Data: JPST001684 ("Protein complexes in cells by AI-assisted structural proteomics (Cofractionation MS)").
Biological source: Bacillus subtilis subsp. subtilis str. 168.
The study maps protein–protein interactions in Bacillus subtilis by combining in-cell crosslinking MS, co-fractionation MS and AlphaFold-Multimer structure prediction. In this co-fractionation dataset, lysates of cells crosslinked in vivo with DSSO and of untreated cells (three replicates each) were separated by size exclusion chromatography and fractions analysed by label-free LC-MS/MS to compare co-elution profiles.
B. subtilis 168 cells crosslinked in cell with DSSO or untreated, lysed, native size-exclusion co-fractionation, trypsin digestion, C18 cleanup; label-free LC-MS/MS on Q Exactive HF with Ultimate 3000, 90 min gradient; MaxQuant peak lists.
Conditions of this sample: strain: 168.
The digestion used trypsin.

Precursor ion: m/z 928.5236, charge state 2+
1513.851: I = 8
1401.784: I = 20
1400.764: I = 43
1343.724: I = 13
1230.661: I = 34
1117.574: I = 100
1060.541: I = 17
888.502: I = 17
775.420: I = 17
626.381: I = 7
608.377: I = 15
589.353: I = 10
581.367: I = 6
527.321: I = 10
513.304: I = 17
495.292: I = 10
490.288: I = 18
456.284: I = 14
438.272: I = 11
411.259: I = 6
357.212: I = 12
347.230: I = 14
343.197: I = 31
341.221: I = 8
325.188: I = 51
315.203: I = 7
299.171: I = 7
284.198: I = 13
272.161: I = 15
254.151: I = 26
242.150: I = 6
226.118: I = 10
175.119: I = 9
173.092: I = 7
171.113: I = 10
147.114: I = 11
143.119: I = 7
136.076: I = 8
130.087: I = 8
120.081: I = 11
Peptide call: VATAIGLLGGDIGEVE[+14.0157]TVK
Conf.: 0.90
Modified residues: methylation on E16
Calculated mass: 1855.0302 Da
Precursor mass error: +1.3 ppm
Explained intensity: 87%
Bonds covered: 14 of 18
Source protein: NAD-dependent malic enzyme 1 (mleA, P54572)
Protein's organism: Bacillus subtilis
Annotation:
1513.851: I = 8 "y15"
1401.784: I = 20 "?"
1400.764: I = 43 "y14"
1343.724: I = 13 "y13"
1230.661: I = 34 "y12"
1117.574: I = 100 "y11"
1060.541: I = 17 "y10"
888.502: I = 17 "y8"
775.420: I = 17 "y7"
626.381: I = 7 "b7"
608.377: I = 15 "b7-H2O"
589.353: I = 10 "y5"
581.367: I = 6 "?"
527.321: I = 10 "?"
513.304: I = 17 "b6"
495.292: I = 10 "b6-H2O"
490.288: I = 18 "y4"
456.284: I = 14 "b5"
438.272: I = 11 "b5-H2O"
411.259: I = 6 "?"
357.212: I = 12 "int. ATAI"
347.230: I = 14 "y3"
343.197: I = 31 "b4"
341.221: I = 8 "int. GLLG"
325.188: I = 51 "b4-H2O"
315.203: I = 7 "a4"
299.171: I = 7 "?"
284.198: I = 13 "int. IGL"
272.161: I = 15 "b3"
254.151: I = 26 "b3-H2O"
242.150: I = 6 "int. AIG"
226.118: I = 10 "?"
175.119: I = 9 "?"
173.092: I = 7 "int. AT"
171.113: I = 10 "b2"
147.114: I = 11 "y1"
143.119: I = 7 "a2"
136.076: I = 8 "?"
130.087: I = 8 "y1-NH3"
120.081: I = 11 "?"